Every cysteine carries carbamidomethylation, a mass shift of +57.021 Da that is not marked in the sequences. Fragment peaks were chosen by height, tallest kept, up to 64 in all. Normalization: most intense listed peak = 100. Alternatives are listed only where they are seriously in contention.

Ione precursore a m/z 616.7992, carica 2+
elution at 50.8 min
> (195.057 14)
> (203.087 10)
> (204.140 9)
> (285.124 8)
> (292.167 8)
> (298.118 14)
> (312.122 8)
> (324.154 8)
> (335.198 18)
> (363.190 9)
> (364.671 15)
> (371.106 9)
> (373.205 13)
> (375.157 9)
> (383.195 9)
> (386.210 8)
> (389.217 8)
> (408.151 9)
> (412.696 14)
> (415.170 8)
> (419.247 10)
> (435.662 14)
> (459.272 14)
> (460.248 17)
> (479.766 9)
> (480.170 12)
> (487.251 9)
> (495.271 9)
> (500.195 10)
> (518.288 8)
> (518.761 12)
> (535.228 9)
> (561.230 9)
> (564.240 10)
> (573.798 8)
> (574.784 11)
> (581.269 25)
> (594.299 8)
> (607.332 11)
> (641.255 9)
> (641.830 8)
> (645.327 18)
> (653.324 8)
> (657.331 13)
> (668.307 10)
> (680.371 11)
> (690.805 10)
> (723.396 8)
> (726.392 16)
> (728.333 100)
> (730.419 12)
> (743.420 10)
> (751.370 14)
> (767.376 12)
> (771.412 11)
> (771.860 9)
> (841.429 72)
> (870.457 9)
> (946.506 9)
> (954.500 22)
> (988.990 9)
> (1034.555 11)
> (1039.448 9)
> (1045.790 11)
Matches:
1. YDLLFQYDR [95%]
Modifications: none; Theoretical neutral mass: 1231.5873 Da; Intensity explained: 32%; Cleavages seen: 4 of 8; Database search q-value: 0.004; Observed mass: 1231.584 Da; Order taken from the database: Y1-D2, Q6-R9
Annotation:
* 364.67 = y5^2
* 389.22 = int(LFQ)
* 412.70 = y6-NH3^2
* 487.25 = b4-H2O
* 564.24 = y4-NH3
* 581.27 = y4
* 728.33 = y5
* 841.43 = y6
* 954.50 = y7

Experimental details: Experimental condition: extract: PBS wash with protease inhibitors. Enzymatic digestion was performed using trypsin. Mass spectrometer used: timsTOF Pro.